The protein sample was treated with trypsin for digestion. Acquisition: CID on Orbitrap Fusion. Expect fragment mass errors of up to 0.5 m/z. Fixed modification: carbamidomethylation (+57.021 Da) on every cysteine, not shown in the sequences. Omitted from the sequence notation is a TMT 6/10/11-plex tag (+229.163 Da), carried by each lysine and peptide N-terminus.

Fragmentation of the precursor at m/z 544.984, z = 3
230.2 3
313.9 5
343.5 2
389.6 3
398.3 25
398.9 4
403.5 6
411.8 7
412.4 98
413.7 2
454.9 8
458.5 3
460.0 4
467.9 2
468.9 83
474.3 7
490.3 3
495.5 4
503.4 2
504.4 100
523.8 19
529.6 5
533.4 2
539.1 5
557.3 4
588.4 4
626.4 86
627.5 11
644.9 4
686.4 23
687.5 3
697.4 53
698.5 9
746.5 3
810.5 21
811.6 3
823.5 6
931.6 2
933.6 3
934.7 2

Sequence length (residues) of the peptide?
The peptide has 13 residues.

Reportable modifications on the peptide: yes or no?
The answer is no.

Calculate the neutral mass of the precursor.
Using (m/z − 1.00728) × 3, the mass is 1631.930 Da.

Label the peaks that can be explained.
y6²⁺	313.9
b5²⁺	412.4
y4	458.5
b6²⁺	468.9
y9²⁺	474.3
b7²⁺	504.4
b3	557.3
b9²⁺	588.4
y6	626.4
y6+i	627.5
b10²⁺	644.9
b4	686.4
b4+i	687.5
y7	697.4
y7+i	698.5
y8	810.5
y8+i	811.6
b5	823.5

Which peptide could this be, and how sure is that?
NVNEHLAPALIGR, probability 99%

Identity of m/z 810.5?
That peak, m/z 810.5, is y8: the last 8 residues (LAPALIGR), charge 1+.

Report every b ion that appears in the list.
b3, b4, b5, b6, b7, b9 and b10.

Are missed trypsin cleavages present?
Missed cleavages: none.